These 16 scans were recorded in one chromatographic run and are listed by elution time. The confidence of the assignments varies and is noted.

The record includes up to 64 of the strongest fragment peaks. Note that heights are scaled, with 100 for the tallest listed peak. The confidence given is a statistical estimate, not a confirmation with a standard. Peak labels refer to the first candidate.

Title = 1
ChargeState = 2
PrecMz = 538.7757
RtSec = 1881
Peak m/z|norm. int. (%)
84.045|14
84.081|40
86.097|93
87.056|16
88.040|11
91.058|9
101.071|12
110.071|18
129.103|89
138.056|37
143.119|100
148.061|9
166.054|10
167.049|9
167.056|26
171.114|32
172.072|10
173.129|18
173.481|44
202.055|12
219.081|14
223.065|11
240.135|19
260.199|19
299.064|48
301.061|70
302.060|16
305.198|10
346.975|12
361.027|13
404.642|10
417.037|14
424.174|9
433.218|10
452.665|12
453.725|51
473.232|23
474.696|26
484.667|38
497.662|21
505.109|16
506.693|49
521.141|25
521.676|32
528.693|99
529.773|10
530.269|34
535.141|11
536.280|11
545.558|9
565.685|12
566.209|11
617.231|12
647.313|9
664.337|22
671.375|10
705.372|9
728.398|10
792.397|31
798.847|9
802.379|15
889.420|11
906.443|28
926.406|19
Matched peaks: 84.045: immonium E-H2O, 84.081: immonium K-NH3, 86.097: immonium L/I, 87.056: immonium N, 101.071: immonium Q, 143.119: a2, 171.114: b2, 260.199: y2, 453.725: y8(2+), 473.232: b9(2+), 529.773: parent-H2O(2+), 530.269: parent-NH3(2+), 536.280: y4, 647.313: y5-NH3, 664.337: y5, 671.375: y6-CH4SO, 728.398: y7-CH4SO, 792.397: y7, 889.420: y8-NH3, 906.443: y8
Likeliest peptide: GLNGAQM[+15.9949]EKI [0.90]
Elemental formula: C44H77N13O16S
Calculated mass: 1075.5332 Da
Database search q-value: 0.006
Measured neutral mass: 1075.537 Da

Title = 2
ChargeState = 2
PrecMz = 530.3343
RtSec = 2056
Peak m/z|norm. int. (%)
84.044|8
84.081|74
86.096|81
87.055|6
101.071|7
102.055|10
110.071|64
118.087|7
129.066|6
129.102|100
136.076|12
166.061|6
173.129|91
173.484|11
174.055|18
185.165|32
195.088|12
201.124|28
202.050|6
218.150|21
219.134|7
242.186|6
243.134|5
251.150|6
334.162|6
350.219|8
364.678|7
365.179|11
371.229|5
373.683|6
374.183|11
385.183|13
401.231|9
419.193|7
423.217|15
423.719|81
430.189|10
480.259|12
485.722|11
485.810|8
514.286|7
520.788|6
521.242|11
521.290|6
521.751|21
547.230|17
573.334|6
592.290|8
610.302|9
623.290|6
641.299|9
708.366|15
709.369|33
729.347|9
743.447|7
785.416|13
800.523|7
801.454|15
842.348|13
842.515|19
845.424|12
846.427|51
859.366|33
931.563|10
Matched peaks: 84.044: immonium E-H2O, 84.081: immonium K-NH3, 86.096: immonium L/I, 102.055: immonium E, 201.124: y2-NH3, 218.150: y2, 485.810: b8(2+), 743.447: b6, 800.523: y7, 842.515: b7, 931.563: y8
Likeliest peptide: KMLKEIVKA [0.80] or other [0.20]
Measured neutral mass: 1058.654 Da

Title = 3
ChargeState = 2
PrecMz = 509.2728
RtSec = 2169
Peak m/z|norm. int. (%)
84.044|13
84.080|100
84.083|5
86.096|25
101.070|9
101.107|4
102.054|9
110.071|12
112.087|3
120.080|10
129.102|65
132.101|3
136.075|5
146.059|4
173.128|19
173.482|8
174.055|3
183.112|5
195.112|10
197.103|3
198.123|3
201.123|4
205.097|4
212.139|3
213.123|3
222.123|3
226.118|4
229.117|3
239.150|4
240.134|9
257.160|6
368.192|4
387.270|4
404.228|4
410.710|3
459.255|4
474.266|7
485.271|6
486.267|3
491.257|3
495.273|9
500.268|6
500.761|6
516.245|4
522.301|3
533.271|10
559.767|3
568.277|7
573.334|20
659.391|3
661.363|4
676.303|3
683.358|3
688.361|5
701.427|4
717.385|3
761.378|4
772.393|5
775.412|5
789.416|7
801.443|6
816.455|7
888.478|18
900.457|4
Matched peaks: none
Likeliest peptide: unidentified
Measured neutral mass: 1016.531 Da

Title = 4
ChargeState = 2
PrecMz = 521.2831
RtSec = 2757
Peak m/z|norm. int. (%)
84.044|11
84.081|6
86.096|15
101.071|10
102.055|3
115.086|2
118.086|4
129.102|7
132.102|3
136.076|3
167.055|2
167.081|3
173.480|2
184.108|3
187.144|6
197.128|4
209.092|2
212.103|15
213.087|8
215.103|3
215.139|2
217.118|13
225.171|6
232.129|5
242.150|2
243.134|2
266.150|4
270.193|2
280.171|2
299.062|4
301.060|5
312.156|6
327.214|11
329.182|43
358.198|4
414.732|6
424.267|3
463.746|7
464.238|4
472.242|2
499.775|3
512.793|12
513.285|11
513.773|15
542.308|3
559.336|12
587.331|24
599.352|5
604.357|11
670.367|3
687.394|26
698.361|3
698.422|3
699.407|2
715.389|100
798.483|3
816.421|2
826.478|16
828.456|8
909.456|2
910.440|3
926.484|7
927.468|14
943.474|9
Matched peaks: none
Likeliest peptide: no peptide assigned
Measured neutral mass: 1040.552 Da

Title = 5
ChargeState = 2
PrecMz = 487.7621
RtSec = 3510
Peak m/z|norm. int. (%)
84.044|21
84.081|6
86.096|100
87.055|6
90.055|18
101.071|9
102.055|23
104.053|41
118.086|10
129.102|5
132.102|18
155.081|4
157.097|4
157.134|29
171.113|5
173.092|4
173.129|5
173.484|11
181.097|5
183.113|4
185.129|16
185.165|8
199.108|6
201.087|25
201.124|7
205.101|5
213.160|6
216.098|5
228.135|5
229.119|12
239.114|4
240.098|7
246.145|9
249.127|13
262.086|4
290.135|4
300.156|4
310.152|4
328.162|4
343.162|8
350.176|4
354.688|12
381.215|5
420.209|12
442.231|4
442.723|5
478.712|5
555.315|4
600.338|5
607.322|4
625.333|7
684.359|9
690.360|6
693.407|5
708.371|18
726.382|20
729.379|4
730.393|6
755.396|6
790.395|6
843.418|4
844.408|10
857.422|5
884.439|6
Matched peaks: 84.044: immonium E-H2O, 86.096: immonium L/I, 87.055: immonium N, 101.071: immonium Q, 102.055: immonium E, 132.102: y1, 157.134: a2, 185.129: b2, 228.135: y2-H2O, 229.119: y2-NH3, 246.145: y2, 343.162: int(VEN), 600.338: b6, 729.379: b7, 790.395: y7, 843.418: b8
Likeliest peptide: ALTSQVENI [0.65] or other [0.35]
Measured neutral mass: 973.510 Da
Probably mixed in: VLNDLEAEA, 2+, precursor 487.25. Ions: 90.055: y1, 213.160: b2, 290.135: y3, 442.231: b4, 555.315: b5, 684.359: b6, 755.396: b7, 884.439: b8

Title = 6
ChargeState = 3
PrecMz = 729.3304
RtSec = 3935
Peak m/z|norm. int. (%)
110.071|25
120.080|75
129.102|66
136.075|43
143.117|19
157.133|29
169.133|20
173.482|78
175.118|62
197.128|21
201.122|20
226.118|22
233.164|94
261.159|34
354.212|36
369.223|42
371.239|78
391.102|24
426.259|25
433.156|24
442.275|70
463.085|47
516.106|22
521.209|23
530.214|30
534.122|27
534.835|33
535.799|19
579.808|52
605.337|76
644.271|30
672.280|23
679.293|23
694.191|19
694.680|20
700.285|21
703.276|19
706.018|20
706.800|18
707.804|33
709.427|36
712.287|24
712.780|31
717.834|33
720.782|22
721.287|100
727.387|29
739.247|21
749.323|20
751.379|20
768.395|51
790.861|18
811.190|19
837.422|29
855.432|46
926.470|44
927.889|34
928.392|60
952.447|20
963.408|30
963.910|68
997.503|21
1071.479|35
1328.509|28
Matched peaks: none
Likeliest peptide: no confident match
Measured neutral mass: 2184.969 Da

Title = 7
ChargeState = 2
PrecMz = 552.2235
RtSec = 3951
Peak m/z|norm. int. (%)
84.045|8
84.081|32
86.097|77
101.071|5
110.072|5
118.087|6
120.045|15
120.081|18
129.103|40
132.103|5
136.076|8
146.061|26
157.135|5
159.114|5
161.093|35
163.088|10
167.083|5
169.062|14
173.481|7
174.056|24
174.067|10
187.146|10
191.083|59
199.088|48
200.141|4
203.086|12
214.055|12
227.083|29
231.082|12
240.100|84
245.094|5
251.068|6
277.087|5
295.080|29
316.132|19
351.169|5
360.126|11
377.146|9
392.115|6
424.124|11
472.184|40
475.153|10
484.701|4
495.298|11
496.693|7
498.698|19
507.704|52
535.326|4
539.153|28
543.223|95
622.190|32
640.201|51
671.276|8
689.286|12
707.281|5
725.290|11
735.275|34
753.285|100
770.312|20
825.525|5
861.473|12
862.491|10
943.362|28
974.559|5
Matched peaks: none
Likeliest peptide: no reliable match
Measured neutral mass: 1102.432 Da

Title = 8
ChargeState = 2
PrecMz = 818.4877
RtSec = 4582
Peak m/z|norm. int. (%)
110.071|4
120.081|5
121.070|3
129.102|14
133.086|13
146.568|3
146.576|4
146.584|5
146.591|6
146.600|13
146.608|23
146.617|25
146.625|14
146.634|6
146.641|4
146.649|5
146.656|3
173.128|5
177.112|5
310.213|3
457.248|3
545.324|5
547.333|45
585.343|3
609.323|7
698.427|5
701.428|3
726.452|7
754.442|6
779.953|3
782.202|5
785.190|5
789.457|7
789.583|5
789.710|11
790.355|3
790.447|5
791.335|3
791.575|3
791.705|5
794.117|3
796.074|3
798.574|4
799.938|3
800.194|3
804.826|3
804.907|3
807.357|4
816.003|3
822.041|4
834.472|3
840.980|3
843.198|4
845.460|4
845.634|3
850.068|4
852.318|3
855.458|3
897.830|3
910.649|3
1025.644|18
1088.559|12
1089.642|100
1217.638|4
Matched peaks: none
Likeliest peptide: not identified
Measured neutral mass: 1634.961 Da

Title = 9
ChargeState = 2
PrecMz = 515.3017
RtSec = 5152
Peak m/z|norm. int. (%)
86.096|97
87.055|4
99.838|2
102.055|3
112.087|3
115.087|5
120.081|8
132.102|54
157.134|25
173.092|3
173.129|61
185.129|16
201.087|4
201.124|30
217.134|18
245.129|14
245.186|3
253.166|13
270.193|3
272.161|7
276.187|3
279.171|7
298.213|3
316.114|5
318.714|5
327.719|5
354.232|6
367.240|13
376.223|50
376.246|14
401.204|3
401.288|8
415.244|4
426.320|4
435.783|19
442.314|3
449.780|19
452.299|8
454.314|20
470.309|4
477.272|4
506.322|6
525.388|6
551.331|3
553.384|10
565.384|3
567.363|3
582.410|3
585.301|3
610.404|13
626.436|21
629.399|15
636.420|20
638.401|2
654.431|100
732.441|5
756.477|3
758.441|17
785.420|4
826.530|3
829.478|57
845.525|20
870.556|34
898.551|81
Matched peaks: 86.096: immonium L/I, 102.055: immonium E, 112.087: immonium R-NH3, 132.102: y1, 173.129: a2, 201.124: b2, 245.186: y2, 272.161: b3, 316.114: int(AED), 401.204: b4, 401.288: y3, 415.244: y7(2+), 629.399: y5, 758.441: y6, 785.420: b7, 829.478: y7
Likeliest peptide: SLAEDLRLL [0.90]
Elemental formula: C45H80N12O15
Calculated mass: 1028.5866 Da
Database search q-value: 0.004
Measured neutral mass: 1028.589 Da

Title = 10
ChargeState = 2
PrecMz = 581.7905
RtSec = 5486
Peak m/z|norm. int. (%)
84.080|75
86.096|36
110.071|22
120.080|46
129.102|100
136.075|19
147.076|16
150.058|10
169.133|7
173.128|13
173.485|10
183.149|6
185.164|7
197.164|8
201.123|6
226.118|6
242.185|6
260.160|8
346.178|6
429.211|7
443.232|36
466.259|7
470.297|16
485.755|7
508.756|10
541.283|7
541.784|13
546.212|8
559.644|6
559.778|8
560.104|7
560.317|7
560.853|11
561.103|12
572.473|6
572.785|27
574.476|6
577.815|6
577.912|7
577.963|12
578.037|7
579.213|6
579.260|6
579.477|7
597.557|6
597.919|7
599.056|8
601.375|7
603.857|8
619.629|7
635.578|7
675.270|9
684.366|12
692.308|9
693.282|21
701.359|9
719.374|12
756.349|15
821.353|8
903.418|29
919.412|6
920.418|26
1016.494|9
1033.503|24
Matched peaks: none
Likeliest peptide: unidentified
Measured neutral mass: 1161.566 Da

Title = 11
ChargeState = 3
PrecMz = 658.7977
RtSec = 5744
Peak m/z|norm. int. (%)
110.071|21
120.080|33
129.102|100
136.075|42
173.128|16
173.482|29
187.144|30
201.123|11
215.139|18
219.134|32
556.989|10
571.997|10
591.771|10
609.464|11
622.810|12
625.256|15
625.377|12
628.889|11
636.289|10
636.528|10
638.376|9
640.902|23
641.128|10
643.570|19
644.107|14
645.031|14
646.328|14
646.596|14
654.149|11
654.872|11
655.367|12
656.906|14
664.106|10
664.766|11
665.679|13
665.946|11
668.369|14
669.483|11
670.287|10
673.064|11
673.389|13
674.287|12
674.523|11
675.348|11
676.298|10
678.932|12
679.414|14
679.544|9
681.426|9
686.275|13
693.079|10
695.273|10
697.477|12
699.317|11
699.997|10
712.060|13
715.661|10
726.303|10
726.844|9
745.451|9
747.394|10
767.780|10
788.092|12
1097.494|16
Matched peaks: none
Likeliest peptide: none found
Measured neutral mass: 1973.371 Da

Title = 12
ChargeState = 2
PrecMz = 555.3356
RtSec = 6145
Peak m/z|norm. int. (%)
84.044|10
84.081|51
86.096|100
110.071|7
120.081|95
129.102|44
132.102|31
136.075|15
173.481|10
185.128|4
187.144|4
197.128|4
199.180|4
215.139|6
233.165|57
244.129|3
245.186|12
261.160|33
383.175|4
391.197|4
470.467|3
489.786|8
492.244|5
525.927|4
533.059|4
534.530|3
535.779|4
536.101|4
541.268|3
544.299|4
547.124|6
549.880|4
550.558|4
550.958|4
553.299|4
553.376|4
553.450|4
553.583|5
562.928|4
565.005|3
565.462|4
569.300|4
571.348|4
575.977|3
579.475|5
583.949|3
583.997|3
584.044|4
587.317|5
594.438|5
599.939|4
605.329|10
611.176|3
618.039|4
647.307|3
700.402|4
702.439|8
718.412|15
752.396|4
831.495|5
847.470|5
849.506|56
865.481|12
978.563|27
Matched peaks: 84.081: immonium K-NH3, 86.096: immonium L/I, 120.081: immonium F, 132.102: y1, 187.144: int(TL-CO), 197.128: int(TL-H2O), 215.139: int(TL), 233.165: a2, 244.129: int(DK), 245.186: y2, 261.160: b2, 391.197: int(FDK), 489.786: b8(2+), 492.244: int(FDKT), 702.439: y6, 752.396: b6, 831.495: y7-H2O, 847.470: b7-H2O, 849.506: y7, 865.481: b7, 978.563: b8
Likeliest peptide: FLFDKTLLI [0.85] or other [0.15]
Elemental formula: C56H88N10O13
Calculated mass: 1108.6532 Da
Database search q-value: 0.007
Measured neutral mass: 1108.657 Da

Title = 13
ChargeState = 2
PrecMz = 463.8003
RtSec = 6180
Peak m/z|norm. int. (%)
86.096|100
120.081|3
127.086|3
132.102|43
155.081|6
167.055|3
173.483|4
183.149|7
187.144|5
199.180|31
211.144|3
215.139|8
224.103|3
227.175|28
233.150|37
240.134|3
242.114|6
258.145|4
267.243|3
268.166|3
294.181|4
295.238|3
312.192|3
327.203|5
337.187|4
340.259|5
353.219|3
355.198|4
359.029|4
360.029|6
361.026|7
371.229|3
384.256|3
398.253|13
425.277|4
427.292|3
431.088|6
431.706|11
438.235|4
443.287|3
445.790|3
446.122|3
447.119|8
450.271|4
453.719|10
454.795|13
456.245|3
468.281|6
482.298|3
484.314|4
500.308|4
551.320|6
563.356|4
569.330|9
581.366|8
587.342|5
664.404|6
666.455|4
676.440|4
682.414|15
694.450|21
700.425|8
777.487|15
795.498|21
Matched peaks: 86.096: immonium L/I, 127.086: int(GP-CO), 132.102: y1, 155.081: int(GP), 183.149: int(PL-CO), 199.180: a2, 211.144: int(PL), 215.139: y2-H2O, 224.103: int(SGP-H2O), 227.175: b2, 233.150: y2, 240.134: int(LSG-H2O), 242.114: int(SGP), 258.145: int(LSG), 268.166: int(GPL), 294.181: int(PLT-H2O), 312.192: int(PLT), 340.259: b3, 355.198: int(LSGP), 371.229: int(LLSG), 425.277: y4-H2O, 427.292: b4, 443.287: y4, 454.795: parent-H2O(2+), 482.298: y5-H2O, 484.314: b5, 500.308: y5, 563.356: b6-H2O, 569.330: y6-H2O, 581.366: b6, 587.342: y6, 666.455: a7, 676.440: b7-H2O, 682.414: y7-H2O, 694.450: b7, 700.425: y7, 777.487: b8-H2O, 795.498: b8
Likeliest peptide: ILLSGPLTL [0.99]
Elemental formula: C44H79N9O12
Calculated mass: 925.5848 Da
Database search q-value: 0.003
Measured neutral mass: 925.586 Da

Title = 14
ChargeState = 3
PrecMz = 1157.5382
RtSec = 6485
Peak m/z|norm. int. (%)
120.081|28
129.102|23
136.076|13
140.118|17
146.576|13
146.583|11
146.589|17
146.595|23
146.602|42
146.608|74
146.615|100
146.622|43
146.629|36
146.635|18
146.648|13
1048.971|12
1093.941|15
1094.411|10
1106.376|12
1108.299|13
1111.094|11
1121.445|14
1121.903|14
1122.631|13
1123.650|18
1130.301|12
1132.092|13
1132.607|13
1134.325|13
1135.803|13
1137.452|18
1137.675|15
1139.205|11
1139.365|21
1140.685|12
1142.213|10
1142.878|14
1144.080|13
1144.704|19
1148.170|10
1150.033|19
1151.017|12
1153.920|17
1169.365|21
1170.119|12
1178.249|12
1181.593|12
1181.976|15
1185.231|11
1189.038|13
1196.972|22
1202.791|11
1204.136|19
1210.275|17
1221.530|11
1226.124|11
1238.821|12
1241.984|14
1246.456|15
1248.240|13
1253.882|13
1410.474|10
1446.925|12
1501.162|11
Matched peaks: none
Likeliest peptide: not identified
Measured neutral mass: 3469.593 Da

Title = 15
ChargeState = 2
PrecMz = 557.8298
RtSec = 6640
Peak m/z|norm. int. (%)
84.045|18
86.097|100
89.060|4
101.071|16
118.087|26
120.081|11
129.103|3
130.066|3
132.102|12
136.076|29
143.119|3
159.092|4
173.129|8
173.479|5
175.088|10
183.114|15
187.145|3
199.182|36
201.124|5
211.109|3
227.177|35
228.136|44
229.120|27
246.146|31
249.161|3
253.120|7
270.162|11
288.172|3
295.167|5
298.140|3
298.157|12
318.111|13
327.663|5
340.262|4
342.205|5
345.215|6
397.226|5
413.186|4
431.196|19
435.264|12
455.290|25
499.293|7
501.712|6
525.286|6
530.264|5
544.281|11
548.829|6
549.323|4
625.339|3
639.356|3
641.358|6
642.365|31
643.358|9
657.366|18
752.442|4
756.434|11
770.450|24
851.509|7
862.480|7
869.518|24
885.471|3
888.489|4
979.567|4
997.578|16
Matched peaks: none
Likeliest peptide: unknown
Measured neutral mass: 1113.645 Da

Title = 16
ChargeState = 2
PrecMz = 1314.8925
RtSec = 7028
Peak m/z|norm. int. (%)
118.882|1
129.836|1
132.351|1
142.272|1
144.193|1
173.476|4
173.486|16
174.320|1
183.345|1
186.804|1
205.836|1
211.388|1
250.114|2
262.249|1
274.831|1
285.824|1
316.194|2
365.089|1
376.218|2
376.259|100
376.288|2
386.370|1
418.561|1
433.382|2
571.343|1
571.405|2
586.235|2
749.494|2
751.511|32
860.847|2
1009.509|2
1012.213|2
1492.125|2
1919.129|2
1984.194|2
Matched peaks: none
Likeliest peptide: unknown
Measured neutral mass: 2627.770 Da

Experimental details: Sample from Homo sapiens. Recorded for this sample: run type: fraction series; strain: SK-N-MC expressing HLA-A*02:01; material: cells; health: Ewing sarcoma; treatment: interferon gamma; dose: 100 IU/mL; time: 24 h; extract: HLA class I peptides (bb7.2 immunoprecipitation); fraction: 5. Prep note: protease digestion skipped. The fragmentation method was HCD, and the measurements were made on Orbitrap Fusion.